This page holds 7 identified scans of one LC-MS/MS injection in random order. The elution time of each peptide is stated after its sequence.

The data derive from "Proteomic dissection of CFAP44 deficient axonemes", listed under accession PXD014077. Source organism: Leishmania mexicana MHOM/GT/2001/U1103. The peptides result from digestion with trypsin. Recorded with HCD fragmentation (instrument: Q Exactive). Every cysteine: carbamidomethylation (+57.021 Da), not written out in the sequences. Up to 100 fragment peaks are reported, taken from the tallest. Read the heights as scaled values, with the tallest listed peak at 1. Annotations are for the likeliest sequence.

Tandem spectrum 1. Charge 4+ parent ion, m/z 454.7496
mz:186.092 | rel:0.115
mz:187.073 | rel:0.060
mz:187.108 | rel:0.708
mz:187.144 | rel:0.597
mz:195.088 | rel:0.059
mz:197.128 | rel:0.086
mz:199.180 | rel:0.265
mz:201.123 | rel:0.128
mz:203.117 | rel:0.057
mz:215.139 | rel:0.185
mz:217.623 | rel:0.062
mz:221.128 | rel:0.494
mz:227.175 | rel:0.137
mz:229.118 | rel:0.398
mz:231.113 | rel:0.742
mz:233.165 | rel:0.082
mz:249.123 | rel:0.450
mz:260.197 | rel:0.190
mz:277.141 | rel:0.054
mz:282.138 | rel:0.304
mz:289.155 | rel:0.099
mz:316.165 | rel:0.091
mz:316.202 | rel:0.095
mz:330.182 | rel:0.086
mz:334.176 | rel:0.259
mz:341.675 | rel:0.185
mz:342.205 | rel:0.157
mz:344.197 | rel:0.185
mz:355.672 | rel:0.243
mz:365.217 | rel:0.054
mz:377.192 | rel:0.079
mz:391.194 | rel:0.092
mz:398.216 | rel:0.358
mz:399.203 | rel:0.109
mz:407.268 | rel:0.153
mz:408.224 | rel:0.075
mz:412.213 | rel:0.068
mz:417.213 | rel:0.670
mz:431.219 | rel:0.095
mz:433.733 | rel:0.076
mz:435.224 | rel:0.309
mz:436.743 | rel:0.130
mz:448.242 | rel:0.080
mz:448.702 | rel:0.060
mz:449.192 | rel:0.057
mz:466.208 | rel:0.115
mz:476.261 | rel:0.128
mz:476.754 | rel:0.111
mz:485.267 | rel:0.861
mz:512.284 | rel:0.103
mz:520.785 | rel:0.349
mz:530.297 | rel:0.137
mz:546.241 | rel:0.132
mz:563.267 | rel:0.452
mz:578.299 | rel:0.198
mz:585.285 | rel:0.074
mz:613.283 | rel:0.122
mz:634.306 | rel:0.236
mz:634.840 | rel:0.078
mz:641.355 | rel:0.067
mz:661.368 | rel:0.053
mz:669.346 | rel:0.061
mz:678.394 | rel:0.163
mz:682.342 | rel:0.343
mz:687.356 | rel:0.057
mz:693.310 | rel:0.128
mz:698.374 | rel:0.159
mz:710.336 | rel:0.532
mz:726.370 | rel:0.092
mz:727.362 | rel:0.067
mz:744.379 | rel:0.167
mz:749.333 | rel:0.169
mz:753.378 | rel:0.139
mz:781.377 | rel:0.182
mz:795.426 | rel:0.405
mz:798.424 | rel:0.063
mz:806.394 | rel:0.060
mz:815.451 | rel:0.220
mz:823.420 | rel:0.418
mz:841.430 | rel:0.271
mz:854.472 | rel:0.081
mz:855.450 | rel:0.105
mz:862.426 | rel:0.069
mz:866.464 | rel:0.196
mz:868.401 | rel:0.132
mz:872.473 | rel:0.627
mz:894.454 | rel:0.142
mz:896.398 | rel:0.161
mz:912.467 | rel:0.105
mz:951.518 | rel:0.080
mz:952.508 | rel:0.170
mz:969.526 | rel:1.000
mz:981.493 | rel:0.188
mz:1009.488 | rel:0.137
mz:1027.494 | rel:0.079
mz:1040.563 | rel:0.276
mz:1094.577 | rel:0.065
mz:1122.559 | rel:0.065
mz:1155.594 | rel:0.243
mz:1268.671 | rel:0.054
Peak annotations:
969.526,y8
485.267,y8²⁺
187.108,b2
417.213,b4-H2O
872.473,y7
710.336,internal-PGHRDF
563.267,internal-PGHRD
520.785,y9²⁺
435.224,b4
1040.563,y9
334.176,b3
1155.594,y10
815.451,y6
578.299,y10²⁺
260.197,y2
952.508,y8-NH3
678.394,y5
342.205,internal-IID
407.268,y3
530.297,b5-H2O
436.743,y7²⁺
476.261,y8-H2O²⁺
476.754,y8-NH3²⁺
855.450,y7-NH3
316.165,b3-H2O
448.242,internal-PGHR
951.518,y8-H2O
634.840,y11²⁺
408.224,y14⁴⁺
798.424,y6-NH3
1268.671,y11
661.368,y5-NH3
Top hit: SVFTIIDAPGHRDFIK (almost certain, 99%)
Recorded at 53.6 min

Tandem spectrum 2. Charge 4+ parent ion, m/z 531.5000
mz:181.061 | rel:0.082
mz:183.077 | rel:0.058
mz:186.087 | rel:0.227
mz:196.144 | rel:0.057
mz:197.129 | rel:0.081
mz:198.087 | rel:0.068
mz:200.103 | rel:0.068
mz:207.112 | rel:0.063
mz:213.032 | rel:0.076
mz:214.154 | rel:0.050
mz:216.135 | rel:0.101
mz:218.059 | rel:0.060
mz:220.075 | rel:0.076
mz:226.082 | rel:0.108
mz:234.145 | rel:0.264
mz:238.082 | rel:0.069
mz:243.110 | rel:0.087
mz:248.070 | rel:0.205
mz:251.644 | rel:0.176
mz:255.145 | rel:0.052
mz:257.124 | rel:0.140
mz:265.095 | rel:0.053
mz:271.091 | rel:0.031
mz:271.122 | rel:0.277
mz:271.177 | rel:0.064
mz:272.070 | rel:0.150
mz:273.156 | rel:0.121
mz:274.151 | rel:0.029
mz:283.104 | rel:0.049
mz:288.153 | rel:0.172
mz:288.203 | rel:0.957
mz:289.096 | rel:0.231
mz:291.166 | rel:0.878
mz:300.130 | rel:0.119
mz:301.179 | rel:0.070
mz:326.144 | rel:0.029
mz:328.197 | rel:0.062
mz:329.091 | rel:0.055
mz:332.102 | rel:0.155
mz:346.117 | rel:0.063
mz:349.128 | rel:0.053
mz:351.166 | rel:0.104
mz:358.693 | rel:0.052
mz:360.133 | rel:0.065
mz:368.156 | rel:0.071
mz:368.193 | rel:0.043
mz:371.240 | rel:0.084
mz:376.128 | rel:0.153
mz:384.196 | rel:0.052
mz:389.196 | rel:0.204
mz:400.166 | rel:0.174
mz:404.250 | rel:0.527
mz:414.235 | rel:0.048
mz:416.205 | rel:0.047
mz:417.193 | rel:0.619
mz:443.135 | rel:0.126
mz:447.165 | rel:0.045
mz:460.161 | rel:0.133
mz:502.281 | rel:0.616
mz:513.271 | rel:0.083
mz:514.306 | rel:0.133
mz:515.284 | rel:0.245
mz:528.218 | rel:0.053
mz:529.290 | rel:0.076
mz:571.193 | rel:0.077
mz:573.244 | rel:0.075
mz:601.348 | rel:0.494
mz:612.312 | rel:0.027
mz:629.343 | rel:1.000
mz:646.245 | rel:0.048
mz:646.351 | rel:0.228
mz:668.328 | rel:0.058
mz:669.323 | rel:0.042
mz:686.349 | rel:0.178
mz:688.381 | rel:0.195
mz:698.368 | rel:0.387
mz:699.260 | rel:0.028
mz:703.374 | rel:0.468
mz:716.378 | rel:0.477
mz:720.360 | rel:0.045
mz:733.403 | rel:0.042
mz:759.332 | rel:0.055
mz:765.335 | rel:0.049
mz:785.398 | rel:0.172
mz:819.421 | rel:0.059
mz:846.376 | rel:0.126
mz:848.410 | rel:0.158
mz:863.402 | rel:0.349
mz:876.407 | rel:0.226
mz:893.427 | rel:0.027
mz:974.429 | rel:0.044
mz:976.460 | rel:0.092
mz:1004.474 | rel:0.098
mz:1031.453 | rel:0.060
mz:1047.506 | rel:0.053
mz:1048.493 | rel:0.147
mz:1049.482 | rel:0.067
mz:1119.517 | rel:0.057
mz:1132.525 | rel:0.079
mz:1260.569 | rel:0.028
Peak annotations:
629.343,b5
291.166,y3
417.193,b3
404.250,y4
601.348,a5
716.378,b6
703.374,y7
698.368,b6-H2O
863.402,y8
271.122,b2-NH3
234.145,y2
515.284,y5-NH3
289.096,internal-CQ
646.351,y6
186.087,internal-GQ
876.407,b7
248.070,internal-SC
389.196,a3
688.381,a6
686.349,y7-NH3
400.166,b3-NH3
288.153,b2
848.410,a7
332.102,internal-CGN
376.128,internal-SCQ
1048.493,y10
257.124,b4-NH3²⁺
460.161,internal-QCGN
846.376,y8-NH3
273.156,y3-H2O
300.130,internal-GNQ
216.135,y2-H2O
1004.474,b8
243.110,internal-NQ
1132.525,b10
220.075,internal-SC-CO
200.103,internal-QA
360.133,internal-CQA
346.117,internal-GQC
1031.453,y10-NH3
218.059,internal-CG
1119.517,y11
358.693,b6²⁺
447.165,internal-SCQA
974.429,y9-NH3
1260.569,b11
612.312,b5-NH3
Top hit: MREIVSCQAGQCGNQIGSK (almost certain, 99%)
Recorded at 25.5 min

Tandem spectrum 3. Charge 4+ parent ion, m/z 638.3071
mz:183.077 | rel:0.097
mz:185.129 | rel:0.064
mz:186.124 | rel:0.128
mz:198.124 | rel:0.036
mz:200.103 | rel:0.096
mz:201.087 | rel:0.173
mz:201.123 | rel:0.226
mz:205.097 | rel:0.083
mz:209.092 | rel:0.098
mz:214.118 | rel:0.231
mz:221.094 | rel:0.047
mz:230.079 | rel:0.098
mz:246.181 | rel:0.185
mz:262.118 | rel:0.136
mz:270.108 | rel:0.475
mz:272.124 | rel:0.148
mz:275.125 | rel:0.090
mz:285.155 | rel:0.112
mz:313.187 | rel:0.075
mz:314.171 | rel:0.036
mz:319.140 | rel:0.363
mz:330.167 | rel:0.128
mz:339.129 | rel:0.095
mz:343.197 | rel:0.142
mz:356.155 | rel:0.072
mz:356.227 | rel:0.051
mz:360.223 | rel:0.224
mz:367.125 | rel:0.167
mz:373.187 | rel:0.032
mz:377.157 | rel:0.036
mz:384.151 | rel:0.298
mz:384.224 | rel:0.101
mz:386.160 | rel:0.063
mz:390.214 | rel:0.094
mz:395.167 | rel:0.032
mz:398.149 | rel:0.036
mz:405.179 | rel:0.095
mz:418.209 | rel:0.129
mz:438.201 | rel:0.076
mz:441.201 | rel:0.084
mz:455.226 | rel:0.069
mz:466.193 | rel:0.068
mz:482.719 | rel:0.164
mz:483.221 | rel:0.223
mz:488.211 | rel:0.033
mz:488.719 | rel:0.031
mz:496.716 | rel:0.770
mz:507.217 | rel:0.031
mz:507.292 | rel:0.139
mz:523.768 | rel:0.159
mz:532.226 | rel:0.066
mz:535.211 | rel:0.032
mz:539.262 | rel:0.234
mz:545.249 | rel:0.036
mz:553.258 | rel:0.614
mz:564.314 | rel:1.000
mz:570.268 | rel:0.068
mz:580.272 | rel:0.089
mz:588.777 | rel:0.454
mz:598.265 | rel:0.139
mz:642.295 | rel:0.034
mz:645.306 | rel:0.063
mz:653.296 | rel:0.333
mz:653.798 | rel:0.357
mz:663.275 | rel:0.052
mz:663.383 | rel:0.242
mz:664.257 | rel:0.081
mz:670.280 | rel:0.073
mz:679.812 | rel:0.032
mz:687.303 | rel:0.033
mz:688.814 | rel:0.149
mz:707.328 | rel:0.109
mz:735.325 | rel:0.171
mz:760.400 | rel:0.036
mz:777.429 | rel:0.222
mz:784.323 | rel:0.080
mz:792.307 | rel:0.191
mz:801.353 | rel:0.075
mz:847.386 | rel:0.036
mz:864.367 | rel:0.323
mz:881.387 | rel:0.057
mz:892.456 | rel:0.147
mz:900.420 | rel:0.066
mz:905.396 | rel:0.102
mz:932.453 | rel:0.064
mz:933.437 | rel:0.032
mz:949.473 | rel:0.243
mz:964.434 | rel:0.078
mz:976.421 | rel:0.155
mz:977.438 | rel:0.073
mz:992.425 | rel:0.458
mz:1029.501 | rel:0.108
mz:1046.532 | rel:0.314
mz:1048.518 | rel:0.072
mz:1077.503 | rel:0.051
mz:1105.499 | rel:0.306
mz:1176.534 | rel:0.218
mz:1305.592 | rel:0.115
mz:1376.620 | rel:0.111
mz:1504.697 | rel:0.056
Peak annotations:
564.314,y5
496.716,b8²⁺
553.258,b9²⁺
270.108,internal-PGD
992.425,b8
588.777,b10²⁺
319.140,internal-GFN
653.798,b11²⁺ iso1
653.296,b11²⁺
864.367,b7
1046.532,y10
1105.499,b9
384.151,internal-PGDN
949.473,y9
663.383,y6
214.118,internal-NV
201.123,b2
360.223,y3
483.221,internal-PGDNV
777.429,y7
1176.534,b10
246.181,y2
201.087,internal-AE
735.325,b6
523.768,y10²⁺
688.814,b12²⁺
272.124,internal-AEA
892.456,y8
343.197,y3-NH3
507.292,y4
598.265,b5
262.118,internal-FN
418.209,internal-NVGF
330.167,b3
186.124,internal-NV-CO
1305.592,b11
1376.620,b12
707.328,a6
1029.501,y10-NH3
230.079,internal-DN
183.077,internal-AE-H2O
200.103,internal-AQ
275.125,internal-HH
205.097,internal-GF
964.434,a8
313.187,internal-QLA
570.268,a5
532.226,internal-HHEQ
185.129,internal-LA
932.453,y9-NH3
1504.697,b13
314.171,internal-LAE
398.149,internal-EMH
760.400,y7-NH3
377.157,internal-HEQ-H2O
679.812,b12-H2O²⁺
535.211,internal-EMHH
395.167,internal-HEQ
Top hit: SIEMHHEQLAEAQPGDNVGFNVK (almost certain, 99%)
Recorded at 39.6 min

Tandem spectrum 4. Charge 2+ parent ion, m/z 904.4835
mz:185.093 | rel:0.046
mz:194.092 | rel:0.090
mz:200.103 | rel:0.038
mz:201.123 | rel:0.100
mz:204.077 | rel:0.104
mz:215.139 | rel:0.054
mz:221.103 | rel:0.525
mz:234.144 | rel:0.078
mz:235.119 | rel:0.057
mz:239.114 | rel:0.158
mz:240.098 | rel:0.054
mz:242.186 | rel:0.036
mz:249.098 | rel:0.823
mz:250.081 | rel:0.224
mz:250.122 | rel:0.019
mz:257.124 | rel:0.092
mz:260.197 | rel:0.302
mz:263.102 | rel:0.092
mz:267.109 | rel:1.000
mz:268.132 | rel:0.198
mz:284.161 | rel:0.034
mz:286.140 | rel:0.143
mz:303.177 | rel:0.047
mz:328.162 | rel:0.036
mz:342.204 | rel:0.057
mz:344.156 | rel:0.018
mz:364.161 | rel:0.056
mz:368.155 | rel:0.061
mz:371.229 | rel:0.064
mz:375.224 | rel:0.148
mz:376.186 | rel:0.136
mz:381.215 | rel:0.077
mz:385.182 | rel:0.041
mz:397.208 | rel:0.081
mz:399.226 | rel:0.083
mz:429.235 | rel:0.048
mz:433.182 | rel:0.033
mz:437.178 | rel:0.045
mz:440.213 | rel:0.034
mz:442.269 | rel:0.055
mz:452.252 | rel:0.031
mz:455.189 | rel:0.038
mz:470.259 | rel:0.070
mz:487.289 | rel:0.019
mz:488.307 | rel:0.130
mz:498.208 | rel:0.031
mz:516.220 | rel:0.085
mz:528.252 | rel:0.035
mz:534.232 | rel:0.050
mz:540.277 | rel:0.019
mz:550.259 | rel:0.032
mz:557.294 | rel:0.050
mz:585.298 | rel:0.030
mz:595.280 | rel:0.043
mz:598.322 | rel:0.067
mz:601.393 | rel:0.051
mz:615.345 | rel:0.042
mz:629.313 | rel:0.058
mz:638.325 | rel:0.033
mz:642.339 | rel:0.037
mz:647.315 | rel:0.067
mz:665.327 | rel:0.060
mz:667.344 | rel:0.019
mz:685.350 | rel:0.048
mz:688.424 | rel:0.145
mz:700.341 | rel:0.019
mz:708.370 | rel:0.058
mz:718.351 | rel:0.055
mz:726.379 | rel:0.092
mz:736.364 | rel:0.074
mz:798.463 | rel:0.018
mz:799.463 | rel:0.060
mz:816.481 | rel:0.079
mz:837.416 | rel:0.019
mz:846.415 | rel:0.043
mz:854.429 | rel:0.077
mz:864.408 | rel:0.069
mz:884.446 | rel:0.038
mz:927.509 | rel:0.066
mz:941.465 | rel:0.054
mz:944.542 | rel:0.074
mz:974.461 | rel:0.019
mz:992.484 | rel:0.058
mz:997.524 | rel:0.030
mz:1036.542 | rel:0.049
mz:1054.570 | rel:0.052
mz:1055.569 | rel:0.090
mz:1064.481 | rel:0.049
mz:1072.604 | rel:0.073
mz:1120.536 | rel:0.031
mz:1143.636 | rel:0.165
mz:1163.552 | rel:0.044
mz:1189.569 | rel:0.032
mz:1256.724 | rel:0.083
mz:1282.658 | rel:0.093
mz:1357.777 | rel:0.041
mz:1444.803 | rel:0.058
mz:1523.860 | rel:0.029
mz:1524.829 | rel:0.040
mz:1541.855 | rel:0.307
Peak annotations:
267.109,b2
249.098,b2-H2O
1541.855,y14
260.197,y2
268.132,internal-PST-H2O
1143.636,y10
239.114,a2
375.224,y3
688.424,y6
286.140,internal-PST
488.307,y4
201.123,internal-SL
257.124,internal-QQ
1055.569,y9-NH3
1256.724,y11
399.226,internal-PSTL
816.481,y7
944.542,y8
736.364,b7
1072.604,y9
470.259,internal-PSTLA
647.315,b6-H2O
598.322,internal-PSTLAQ
927.509,y8-NH3
665.327,b6
799.463,y7-NH3
708.370,b13-H2O²⁺
1444.803,y13
992.484,b9
235.119,internal-HP
342.204,internal-LLD
364.161,b3
718.351,b7-H2O
442.269,internal-QSLL
215.139,internal-TL
601.393,y5
534.232,b5-H2O
429.235,internal-SLLD
185.093,internal-PS
595.280,b11-H2O²⁺
846.415,b8-H2O
385.182,internal-QQQ
1357.777,y12
1524.829,y14-NH3
200.103,internal-AQ
242.186,y2-H2O
328.162,internal-AQQ
433.182,b4-H2O
1189.569,b11-H2O
1120.536,b10
1523.860,y14-H2O
974.461,b9-H2O
798.463,y7-H2O
344.156,internal-QQS
Top hit: EHPSTLAQQQSLLDIK (almost certain, 99%)
Recorded at 45.5 min

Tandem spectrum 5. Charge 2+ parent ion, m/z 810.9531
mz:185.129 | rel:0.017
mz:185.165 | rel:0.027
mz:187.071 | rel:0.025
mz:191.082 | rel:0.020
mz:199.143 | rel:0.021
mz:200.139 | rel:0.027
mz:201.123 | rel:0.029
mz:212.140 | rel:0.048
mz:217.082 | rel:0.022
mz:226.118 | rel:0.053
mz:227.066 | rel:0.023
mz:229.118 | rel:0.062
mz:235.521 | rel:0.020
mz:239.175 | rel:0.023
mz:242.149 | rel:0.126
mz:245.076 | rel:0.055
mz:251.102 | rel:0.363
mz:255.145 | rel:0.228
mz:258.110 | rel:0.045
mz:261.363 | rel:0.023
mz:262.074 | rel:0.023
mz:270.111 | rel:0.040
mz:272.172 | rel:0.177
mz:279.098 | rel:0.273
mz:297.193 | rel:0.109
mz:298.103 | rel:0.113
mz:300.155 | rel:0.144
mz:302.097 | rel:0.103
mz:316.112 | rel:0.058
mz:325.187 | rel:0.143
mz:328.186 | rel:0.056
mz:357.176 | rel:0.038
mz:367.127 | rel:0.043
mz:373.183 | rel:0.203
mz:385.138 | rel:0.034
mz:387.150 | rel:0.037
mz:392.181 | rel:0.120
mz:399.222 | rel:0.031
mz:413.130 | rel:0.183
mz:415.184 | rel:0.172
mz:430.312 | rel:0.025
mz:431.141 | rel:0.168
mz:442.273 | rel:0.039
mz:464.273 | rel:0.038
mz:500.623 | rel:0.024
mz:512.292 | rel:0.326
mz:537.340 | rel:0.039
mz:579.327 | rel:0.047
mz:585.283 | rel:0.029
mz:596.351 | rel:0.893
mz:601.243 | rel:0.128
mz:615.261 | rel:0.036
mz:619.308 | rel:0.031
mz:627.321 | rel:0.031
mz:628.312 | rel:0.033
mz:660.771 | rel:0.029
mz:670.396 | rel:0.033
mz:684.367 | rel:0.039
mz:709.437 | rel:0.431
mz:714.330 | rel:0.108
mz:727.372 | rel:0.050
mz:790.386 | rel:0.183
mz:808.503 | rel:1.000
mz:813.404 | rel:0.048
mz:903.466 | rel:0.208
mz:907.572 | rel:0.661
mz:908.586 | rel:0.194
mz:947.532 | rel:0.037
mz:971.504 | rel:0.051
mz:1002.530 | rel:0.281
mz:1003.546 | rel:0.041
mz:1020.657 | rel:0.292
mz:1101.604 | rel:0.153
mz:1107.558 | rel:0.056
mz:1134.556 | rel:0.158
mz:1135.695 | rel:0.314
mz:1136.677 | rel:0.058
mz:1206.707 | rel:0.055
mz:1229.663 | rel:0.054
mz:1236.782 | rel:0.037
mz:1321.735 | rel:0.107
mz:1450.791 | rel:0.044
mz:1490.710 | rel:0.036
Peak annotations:
808.503,y8
596.351,y6
907.572,y9
709.437,y7
1020.657,y10
255.145,y2-NH3
272.172,y2
415.184,b4
431.141,internal-EDAD
300.155,b3
325.187,internal-PAGV
601.243,b6
298.103,internal-EDA-H2O
714.330,b7
1321.735,y13
302.097,internal-DAD
229.118,internal-VE
316.112,internal-EDA
328.186,internal-DLV
245.076,internal-ED
226.118,internal-PAG
813.404,b8
579.327,y6-NH3
1450.791,y14
399.222,internal-ADLV
201.123,internal-VE-CO
187.071,internal-DA
227.066,internal-ED-H2O
217.082,internal-ED-CO
199.143,internal-VV
Top hit: AVEDADLVVIPAGVPR (almost certain, 99%)
Recorded at 59.8 min

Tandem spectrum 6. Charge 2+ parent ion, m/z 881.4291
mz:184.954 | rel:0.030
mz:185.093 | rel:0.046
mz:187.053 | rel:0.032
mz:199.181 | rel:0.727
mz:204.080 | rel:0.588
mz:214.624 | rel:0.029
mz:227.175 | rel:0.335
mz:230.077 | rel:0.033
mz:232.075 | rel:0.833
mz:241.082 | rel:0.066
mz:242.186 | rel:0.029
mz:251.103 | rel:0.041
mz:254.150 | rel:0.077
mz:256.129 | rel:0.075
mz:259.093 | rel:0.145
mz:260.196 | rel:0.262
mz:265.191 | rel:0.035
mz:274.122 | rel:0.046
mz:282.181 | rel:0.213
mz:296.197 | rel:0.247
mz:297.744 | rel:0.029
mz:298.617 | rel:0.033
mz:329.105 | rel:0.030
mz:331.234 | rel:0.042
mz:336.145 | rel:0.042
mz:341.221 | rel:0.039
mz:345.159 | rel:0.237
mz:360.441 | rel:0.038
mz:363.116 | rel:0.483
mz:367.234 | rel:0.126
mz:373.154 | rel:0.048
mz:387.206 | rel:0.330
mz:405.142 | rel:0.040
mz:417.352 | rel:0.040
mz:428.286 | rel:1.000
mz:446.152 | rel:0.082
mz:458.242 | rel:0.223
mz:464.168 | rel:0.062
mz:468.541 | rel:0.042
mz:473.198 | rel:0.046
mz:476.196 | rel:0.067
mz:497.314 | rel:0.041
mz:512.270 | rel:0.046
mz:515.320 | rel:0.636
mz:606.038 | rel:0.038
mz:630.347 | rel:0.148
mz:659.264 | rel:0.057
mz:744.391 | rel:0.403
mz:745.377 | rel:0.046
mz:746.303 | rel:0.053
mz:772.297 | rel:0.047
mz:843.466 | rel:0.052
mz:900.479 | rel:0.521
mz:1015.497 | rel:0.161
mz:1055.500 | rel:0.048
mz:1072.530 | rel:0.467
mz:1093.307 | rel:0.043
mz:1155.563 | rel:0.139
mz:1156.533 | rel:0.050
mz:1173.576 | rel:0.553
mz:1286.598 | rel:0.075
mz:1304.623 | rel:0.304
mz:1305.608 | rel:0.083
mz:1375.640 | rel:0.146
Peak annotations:
428.286,y4
232.075,internal-CA
199.181,a2
515.320,y5
204.080,internal-CA-CO
1173.576,y12
900.479,y9
363.116,internal-CAM
1072.530,y11
744.391,y7
227.175,b2
387.206,b3
1304.623,y13
260.196,y2
345.159,internal-ICA
458.242,b4
282.181,internal-PAL
1015.497,y10
630.347,y6
1375.640,y14
1155.563,y12-H2O
256.129,internal-SPA
1286.598,y13-H2O
476.196,internal-ICAM
843.466,y8
1055.500,y11-NH3
185.093,internal-SP
274.122,internal-IC
331.234,y3
497.314,y5-H2O
405.142,internal-MTGD
230.077,internal-ND
242.186,y2-H2O
Top hit: LICAMTGDGVNDSPALK (almost certain, 99%)
Recorded at 44.7 min

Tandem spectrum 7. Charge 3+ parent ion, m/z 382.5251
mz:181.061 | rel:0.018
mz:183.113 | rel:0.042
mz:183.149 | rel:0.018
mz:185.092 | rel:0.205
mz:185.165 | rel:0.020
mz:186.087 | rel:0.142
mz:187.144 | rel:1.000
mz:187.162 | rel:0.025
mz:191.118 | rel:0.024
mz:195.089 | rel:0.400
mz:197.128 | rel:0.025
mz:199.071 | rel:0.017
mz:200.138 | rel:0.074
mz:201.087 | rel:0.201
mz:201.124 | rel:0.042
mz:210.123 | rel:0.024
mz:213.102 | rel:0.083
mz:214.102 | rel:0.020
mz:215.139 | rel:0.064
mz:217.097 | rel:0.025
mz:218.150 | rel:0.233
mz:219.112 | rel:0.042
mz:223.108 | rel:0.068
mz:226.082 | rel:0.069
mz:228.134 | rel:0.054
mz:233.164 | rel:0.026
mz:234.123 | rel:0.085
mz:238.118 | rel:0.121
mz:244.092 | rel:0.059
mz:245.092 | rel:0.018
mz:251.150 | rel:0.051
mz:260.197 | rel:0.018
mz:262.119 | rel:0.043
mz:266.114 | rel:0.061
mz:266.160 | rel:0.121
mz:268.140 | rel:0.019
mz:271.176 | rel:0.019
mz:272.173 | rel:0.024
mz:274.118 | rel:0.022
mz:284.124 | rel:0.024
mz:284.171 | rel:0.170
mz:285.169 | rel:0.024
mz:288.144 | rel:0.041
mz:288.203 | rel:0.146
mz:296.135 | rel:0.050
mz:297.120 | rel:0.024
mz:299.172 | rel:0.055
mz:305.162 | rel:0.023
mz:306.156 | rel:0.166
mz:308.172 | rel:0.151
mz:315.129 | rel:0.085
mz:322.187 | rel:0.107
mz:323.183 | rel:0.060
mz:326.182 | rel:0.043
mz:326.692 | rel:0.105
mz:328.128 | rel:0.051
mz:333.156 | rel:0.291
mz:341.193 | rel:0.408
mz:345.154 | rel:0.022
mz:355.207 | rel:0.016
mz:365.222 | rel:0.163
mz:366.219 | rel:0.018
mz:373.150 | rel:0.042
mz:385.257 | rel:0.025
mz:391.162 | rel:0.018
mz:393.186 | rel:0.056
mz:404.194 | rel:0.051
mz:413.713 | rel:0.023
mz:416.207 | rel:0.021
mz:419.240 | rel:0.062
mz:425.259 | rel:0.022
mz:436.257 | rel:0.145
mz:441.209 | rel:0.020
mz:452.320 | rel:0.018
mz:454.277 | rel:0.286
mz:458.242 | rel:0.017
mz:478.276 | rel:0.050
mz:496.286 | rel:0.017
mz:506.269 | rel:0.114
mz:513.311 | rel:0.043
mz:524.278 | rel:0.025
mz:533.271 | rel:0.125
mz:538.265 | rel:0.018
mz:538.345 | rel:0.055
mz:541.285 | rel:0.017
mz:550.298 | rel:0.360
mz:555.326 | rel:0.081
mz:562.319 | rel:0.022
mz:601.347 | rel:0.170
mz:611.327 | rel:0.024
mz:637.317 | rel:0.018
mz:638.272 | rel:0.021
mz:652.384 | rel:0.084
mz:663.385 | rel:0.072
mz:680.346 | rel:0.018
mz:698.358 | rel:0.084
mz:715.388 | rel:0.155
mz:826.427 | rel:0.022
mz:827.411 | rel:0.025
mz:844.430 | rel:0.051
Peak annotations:
341.193,y3
454.277,y4
601.347,y5
284.171,y2
715.388,y6
266.160,y2-H2O
698.358,y6-NH3
323.183,y3-H2O
844.430,y7
827.411,y7-NH3
284.124,b3-H2O
413.713,y7-H2O²⁺
826.427,y7-H2O
458.242,y8²⁺
Top hit: ETAENFLGHK (almost certain, 99%)
Recorded at 29.1 min